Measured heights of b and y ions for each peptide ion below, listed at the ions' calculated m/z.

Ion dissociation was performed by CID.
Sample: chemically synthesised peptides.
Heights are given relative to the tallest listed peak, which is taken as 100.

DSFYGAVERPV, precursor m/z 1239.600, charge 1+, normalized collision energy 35
350.135 1 b3+
371.240 2 y3+
500.283 1 y4+
513.198 1 b4+
570.219 1 b5+
599.351 1 y5+
641.257 2 b6+
670.388 1 y6+
727.410 2 y7+
740.325 2 b7+
869.368 1 b8+
890.473 2 y8+
1025.469 25 b9+
1037.542 3 y9+
1122.521 2 b10+
1124.573 100 y10+

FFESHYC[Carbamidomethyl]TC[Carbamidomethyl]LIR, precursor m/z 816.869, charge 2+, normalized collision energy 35
288.203 13 y2+
295.144 8 b2+
401.287 10 y3+
406.174 2 b6++
424.187 4 b3+
486.189 11 b7++
493.233 8 y7++
511.219 15 b4+
561.318 48 y4+
561.763 48 y8++
605.279 44 y9++
648.278 21 b5+
662.365 25 y5+
669.800 24 y10++
673.271 11 b10++
729.813 8 b11++
743.334 47 y11++
811.341 7 b6+
822.396 25 y6+
971.372 17 b7+
985.459 100 y7+
1072.419 5 b8+
1122.518 34 y8+
1209.550 35 y9+
1232.450 7 b9+
1338.593 11 y10+
1345.534 2 b10+
1458.618 14 b11+
1485.661 5 y11+

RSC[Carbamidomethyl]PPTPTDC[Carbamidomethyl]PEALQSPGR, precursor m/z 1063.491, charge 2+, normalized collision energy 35
329.193 1 y3+
404.171 3 b3+
416.225 2 y4+
477.754 1 y9++
501.224 1 b4+
544.284 1 y5+
557.769 1 y10++
586.745 1 b10++
598.277 1 b5+
615.283 1 y11++
635.271 2 b11++
657.368 1 y6+
699.324 3 b6+
699.792 3 b12++
714.333 1 y13++
728.405 15 y7+
735.311 1 b13++
791.853 1 b14++
796.377 1 b7+
855.882 1 b15++
857.448 1 y8+
861.909 2 y16++
897.425 1 b8+
899.398 1 b16++
941.925 1 y17++
947.925 1 b17++
954.500 6 y9+
976.435 1 b18++
1012.452 100 b9+
1114.531 98 y10+
1172.482 3 b10+
1229.558 1 y11+
1269.535 1 b11+
1398.578 12 b12+
1427.658 5 y13+
1469.615 2 b13+
1528.706 1 y14+
1582.699 2 b14+
1625.759 1 y15+
1710.757 3 b15+
1722.812 6 y16+
1797.789 3 b16+
1882.842 1 y17+
1894.842 1 b17+
1951.864 2 b18+
1969.874 2 y18+

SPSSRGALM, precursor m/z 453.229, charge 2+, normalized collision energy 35
150.058 35 y1+
185.092 27 b2+
258.132 1 b5++
263.142 27 y2+
272.124 3 b3+
274.155 1 y5++
322.162 5 b7++
334.180 2 y3+
359.156 1 b4+
361.187 16 y7++
378.704 57 b8++
391.201 4 y4+
409.713 43 y8++
515.257 10 b5+
547.302 5 y5+
572.279 10 b6+
634.334 9 y6+
643.316 39 b7+
721.366 58 y7+
756.400 100 b8+
818.419 3 y8+

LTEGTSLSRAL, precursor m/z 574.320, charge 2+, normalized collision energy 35
203.139 9 y2+
215.139 17 b2+
280.182 1 y5++
323.698 1 y6++
344.182 5 b3+
359.240 21 y3+
374.222 1 y7++
401.203 5 b4+
446.272 69 y4+
467.254 25 y9++
473.254 28 b9++
502.251 13 b5+
508.772 100 b10++
517.777 54 y10++
559.356 35 y5+
589.283 6 b6+
646.388 51 y6+
702.367 10 b7+
747.436 16 y7+
789.399 5 b8+
804.457 43 y8+
933.500 53 y9+
945.500 26 b9+
1016.537 11 b10+
1034.548 4 y10+

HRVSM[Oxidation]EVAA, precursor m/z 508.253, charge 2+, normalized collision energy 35
161.092 2 y2+
260.160 1 y3+
294.167 3 b2+
314.155 1 b5++
378.677 10 b6++
389.203 1 y4+
393.236 1 b3+
428.211 75 b7++
439.724 1 y8++
463.729 100 b8++
480.268 1 b4+
536.238 1 y5+
623.271 1 y6+
627.303 1 b5+
722.339 1 y7+
756.346 3 b6+
855.414 8 b7+
878.440 1 y8+
926.451 1 b8+

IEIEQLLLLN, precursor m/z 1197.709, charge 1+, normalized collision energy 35
356.218 1 b3+
472.313 1 y4+
485.261 1 b4+
585.397 1 y5+
613.319 3 b5+
713.456 1 y6+
726.403 8 b6+
839.487 29 b7+
842.498 1 y7+
952.571 74 b8+
955.582 1 y8+
1065.655 100 b9+
1084.625 2 y9+